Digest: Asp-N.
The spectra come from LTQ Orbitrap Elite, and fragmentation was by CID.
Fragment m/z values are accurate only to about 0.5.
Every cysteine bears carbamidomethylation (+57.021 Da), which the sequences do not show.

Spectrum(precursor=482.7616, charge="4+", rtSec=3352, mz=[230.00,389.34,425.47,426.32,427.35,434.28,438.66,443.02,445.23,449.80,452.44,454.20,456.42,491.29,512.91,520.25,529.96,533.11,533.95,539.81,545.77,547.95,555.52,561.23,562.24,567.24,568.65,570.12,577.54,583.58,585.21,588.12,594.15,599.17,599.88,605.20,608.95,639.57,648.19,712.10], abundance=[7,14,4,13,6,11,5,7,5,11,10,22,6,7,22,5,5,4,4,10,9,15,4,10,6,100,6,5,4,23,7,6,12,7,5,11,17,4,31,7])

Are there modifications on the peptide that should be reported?
None to report.

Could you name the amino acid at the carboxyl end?
Alanine (A)

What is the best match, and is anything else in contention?
DNYIKEAIKYQKSRTA (99%)

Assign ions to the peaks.
230.00 b2, 389.34 y10(3+), 434.28 y4, 491.29 y8(2+), 512.91 y13(3+), 547.95 y9(2+), 567.24 y14(3+), 583.58 y10(2+), 605.20 y15(3+), 648.19 y11(2+), 712.10 y12(2+)

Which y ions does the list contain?
y4, y8, y9, y10, y11, y12, y13, y14 and y15.

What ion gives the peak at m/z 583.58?
m/z 583.58 is due to y10(2+), that is, the last 10 residues (AIKYQKSRTA), charge 2+.